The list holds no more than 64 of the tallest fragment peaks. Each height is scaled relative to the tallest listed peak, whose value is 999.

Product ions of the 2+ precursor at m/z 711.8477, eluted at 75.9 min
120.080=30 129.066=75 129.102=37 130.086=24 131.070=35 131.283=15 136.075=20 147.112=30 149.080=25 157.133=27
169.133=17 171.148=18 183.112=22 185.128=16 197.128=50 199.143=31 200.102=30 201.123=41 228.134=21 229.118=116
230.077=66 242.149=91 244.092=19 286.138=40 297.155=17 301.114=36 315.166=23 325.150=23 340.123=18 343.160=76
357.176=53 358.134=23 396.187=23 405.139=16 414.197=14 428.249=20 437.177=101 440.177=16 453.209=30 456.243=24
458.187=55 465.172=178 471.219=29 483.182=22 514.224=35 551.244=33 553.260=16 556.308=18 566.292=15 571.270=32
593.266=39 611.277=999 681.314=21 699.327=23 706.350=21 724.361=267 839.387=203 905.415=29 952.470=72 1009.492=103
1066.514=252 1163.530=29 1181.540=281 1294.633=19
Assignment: GALDGGLDIPHSDR (confidence 0.99)
PTMs: none; Theoretical neutral mass: 1421.6899 Da; Precursor error: -6.4 ppm; Matched intensity: 72%; Bonds covered: 9 of 13; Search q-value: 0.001; Neutral mass: 1421.681 Da
Interpreted peaks:
120.080=30[unassigned] 129.066=75[b2] 129.102=37[unassigned] 130.086=24[unassigned] 131.070=35[unassigned] 131.283=15[unassigned] 136.075=20[unassigned] 147.112=30[unassigned] 149.080=25[unassigned] 157.133=27[unassigned]
169.133=17[unassigned] 171.148=18[unassigned] 183.112=22[unassigned] 185.128=16[unassigned] 197.128=50[unassigned] 199.143=31[unassigned] 200.102=30[unassigned] 201.123=41[unassigned] 228.134=21[internal-GGL] 229.118=116[unassigned]
230.077=66[internal-DGG] 242.149=91[b3] 244.092=19[unassigned] 286.138=40[internal-LDG] 297.155=17[unassigned] 301.114=36[unassigned] 315.166=23[unassigned] 325.150=23[unassigned] 340.123=18[internal-HSD] 343.160=76[internal-LDGG]
357.176=53[b4] 358.134=23[unassigned] 396.187=23[b5-H2O] 405.139=16[unassigned] 414.197=14[b5] 428.249=20[unassigned] 437.177=101[internal-PHSD] 440.177=16[unassigned] 453.209=30[b6-H2O] 456.243=24[unassigned]
458.187=55[unassigned] 465.172=178[unassigned] 471.219=29[b6] 483.182=22[unassigned] 514.224=35[y4] 551.244=33[unassigned] 553.260=16[unassigned] 556.308=18[unassigned] 566.292=15[b7-H2O] 571.270=32[unassigned]
593.266=39[y5-H2O] 611.277=999[y5] 681.314=21[b8-H2O] 699.327=23[b8] 706.350=21[y6-H2O] 724.361=267[y6] 839.387=203[y7] 905.415=29[unassigned] 952.470=72[y8] 1009.492=103[y9]
1066.514=252[y10] 1163.530=29[y11-H2O] 1181.540=281[y11] 1294.633=19[y12]

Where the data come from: Origin (species): Marchantia polymorpha. Proteolysis: trypsin. The measurements used Orbitrap Exploris 480 as the mass spectrometer and HCD for fragmentation.